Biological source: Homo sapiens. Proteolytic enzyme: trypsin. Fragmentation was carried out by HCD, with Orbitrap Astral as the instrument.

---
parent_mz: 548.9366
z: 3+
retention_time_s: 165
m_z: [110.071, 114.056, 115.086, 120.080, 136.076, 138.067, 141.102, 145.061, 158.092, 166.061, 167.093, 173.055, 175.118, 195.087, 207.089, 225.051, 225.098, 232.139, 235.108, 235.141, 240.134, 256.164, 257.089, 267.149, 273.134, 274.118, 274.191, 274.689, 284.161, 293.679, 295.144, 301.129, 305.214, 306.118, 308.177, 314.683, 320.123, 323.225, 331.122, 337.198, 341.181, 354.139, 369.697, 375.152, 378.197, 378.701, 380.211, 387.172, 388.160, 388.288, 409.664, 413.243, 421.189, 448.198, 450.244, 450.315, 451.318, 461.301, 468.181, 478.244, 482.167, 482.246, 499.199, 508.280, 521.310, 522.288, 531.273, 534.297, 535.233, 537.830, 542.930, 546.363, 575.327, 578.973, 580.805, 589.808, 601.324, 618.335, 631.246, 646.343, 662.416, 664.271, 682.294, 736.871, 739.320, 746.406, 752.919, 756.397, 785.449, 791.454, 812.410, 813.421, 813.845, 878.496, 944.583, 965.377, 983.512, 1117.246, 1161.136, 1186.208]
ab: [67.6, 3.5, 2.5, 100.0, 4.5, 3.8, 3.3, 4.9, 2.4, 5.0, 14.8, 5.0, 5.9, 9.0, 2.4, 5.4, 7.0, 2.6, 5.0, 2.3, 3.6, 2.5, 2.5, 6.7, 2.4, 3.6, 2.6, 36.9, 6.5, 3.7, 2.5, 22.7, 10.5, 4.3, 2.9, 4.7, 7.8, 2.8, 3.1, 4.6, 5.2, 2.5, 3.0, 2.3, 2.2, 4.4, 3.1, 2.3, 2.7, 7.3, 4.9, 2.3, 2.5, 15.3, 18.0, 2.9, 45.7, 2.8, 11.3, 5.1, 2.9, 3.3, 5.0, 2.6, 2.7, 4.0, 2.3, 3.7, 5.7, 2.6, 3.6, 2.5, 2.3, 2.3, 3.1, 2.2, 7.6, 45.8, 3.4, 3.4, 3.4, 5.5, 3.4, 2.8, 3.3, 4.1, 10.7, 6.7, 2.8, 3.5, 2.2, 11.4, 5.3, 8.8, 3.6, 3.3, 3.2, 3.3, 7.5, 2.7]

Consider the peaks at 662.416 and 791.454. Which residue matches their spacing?
Spacing 129.038 -> glutamate (E), residue mass 129.043.

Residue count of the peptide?
It contains 11 residues.

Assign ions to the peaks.
451.318	y1 +K(tmtpro)
274.689	y2^2 +P
662.416	y3 +N
791.454	y4 +E
878.496	y5 +S
508.280	y6^2 +H
589.808	y7^2 +Y
736.871	y9^2 +FF
173.055	b2 +GD
320.123	b3 +F
580.805	y7-H2O^2
375.152	b6-H2O^2
965.377	b8-H2O
145.061	a2
542.930	p-H2O^3
207.089	internal-HS-H2O
225.098	internal-HS
267.149	internal-FF-CO
273.134	internal-YH-CO
295.144	internal-FF
301.129	internal-YH
331.122	internal-SEN
354.139	internal-HSE
388.160	internal-YHS
448.198	internal-FYH
468.181	internal-HSEN
110.071	imm(H)
120.080	imm(F)
136.076	imm(Y)
305.214	tag ion

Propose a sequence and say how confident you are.
GDFFYHSENPK(tmtpro)
ID confidence: almost certain

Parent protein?
Transmembrane protein 43 (TMEM43, Q9BTV4), residues 222 to 232.

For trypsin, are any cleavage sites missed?
Zero.